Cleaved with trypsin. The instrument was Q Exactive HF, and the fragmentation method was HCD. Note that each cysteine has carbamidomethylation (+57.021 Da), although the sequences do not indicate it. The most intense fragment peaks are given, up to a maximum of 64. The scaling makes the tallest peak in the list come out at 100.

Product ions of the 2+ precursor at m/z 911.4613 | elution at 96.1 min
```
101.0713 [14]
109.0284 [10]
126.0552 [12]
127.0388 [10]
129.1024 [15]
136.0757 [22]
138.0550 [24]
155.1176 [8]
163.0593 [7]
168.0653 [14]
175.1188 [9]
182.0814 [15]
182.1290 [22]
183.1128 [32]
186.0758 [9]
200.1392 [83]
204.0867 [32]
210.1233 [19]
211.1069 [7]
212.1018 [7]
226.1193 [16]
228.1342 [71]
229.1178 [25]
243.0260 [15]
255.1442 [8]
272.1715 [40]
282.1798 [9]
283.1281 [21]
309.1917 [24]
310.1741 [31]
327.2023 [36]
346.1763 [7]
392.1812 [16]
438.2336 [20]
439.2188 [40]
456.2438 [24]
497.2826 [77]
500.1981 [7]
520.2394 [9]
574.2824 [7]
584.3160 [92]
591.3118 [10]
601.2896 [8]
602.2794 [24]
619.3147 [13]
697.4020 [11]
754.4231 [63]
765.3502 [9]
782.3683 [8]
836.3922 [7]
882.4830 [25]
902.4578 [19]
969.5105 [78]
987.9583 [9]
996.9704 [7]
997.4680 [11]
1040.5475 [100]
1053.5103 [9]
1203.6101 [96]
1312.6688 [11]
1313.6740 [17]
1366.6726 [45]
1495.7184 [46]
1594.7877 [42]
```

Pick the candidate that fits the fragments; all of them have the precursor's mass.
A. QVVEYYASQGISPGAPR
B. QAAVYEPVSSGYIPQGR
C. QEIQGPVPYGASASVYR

A

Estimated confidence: 99%
Ions assigned: y1 175.12, y2 272.17, y5 497.28, y6 584.32, y7 697.40, y8 754.42, y9 882.48, y10 969.51, y11 1040.55, y12 1203.61, y13 1366.67, y14 1495.72, y15 1594.79, b2 228.13, b3 327.20, b4 456.24, b6 782.37, y2-NH3 255.14, b2-H2O 210.12, b2-NH3 211.11, b3-H2O 309.19, b3-NH3 310.17, b4-H2O 438.23, b4-NH3 439.22, b5-NH3 602.28, b6-NH3 765.35, a1 101.07, a2 200.14, prec-H2O^2 902.46, internal-PGA 226.12, internal-VE 229.12, internal-VEY 392.18, imm Y 136.08